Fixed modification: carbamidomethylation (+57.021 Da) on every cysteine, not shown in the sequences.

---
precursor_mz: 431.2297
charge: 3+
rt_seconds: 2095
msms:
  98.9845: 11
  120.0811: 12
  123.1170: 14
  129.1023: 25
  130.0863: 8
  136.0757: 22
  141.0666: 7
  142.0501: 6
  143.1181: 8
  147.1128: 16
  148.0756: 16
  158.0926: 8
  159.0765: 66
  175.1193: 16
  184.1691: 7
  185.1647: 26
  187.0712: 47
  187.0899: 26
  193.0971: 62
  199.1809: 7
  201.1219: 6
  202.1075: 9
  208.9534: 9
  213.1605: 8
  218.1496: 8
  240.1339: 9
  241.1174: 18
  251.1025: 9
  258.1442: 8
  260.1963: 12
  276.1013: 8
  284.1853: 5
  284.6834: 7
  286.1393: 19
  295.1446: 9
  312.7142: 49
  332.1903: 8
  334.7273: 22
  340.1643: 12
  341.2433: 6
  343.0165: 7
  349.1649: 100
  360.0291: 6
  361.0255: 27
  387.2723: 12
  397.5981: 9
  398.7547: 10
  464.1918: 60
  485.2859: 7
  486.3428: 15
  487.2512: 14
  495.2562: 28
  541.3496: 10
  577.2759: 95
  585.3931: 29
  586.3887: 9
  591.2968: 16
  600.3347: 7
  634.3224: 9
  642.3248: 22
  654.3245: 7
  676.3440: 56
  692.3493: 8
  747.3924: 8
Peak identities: 147.1128 = y1 +K | 260.1963 = y2 +L | 591.2968 = y5 +SED | 692.3493 = y6 +T | 487.2512 = b5 | 600.3347 = b6 +L | 129.1023 = y1-H2O | 130.0863 = y1-NH3
Potential peptides:
1. KSVGDLTSEDLK | 90%
Mods: none; Explained intensity: 9%; Protein: Phosphoglycerate kinase (PGK, D8LEV5); Protein positions: 90-101; Observed mass: 1290.667 Da; Residues the ladder does not order: K1-D5, S8-D10

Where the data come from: The sample was prepared from Ectocarpus siliculosus. Sample conditions: strain: Ec32; material: histones from isolated nuclei; extract: acid-extracted histones, SDS-PAGE gel band, protease digest. Digestion was done with trypsin. Recorded with HCD fragmentation (instrument: Q Exactive HF-X).